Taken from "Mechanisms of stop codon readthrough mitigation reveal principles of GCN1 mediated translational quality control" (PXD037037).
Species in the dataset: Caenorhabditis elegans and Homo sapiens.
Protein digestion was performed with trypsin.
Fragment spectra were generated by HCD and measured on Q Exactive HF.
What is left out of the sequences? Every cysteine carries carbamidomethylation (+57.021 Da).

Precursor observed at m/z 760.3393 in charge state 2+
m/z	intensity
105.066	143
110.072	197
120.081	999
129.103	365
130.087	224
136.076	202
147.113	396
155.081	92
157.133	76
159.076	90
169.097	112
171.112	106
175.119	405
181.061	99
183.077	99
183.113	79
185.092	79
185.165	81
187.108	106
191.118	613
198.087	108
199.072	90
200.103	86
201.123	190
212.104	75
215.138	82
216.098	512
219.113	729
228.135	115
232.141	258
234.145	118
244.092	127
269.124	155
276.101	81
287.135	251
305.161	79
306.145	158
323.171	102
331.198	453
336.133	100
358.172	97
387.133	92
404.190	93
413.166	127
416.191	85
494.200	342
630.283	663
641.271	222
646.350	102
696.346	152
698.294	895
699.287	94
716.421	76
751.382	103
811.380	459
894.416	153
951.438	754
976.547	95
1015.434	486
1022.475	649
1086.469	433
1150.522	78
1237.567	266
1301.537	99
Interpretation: unassigned
Neutral mass: 1518.664 Da